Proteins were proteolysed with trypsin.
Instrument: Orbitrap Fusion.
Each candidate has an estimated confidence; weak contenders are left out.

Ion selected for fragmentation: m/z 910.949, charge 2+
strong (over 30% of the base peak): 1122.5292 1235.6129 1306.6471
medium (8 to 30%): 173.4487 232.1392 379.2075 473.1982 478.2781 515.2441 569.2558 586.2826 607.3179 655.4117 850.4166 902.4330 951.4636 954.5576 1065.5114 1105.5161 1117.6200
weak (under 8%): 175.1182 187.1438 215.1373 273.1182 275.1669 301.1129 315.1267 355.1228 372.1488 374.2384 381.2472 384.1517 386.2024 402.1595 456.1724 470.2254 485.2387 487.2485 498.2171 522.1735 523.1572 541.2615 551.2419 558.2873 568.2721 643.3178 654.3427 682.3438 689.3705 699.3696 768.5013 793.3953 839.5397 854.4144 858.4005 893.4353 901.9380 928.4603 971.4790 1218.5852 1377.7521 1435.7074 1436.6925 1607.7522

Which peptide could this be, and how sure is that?
ITGNEALGNTGWEVFGR (99%)

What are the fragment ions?
y10 1122.5292 | y11 1235.6129 | y12 1306.6471 | y3 379.2075 | y7 850.4166 | y8 951.4636 | b6-NH3 569.2558 | y9 1065.5114 | b6 586.2826 | y2 232.1392 | y4 478.2781 | y10-NH3 1105.5161 | y5 607.3179 | b5 515.2441 | p-NH3^2 902.4330 | y6 793.3953 | b6-H2O 568.2721 | int TGNE 402.1595 | y13 1435.7074 | b2 215.1373 | p-H2O^2 901.9380 | int GNE 301.1129 | int TGN 273.1182 | a2 187.1438 | b7 699.3696 | a6 558.2873 | y11-NH3 1218.5852 | b5-NH3 498.2171 | y1 175.1182 | b4 386.2024 | b7-NH3 682.3438 | int GNEA 372.1488 | int NEA 315.1267 | y16^2 854.4144 | a5 487.2485 | b10 971.4790

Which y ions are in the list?
y1, y2, y3, y4, y5, y6, y7, y8, y9, y10, y11, y12, y13 and y16.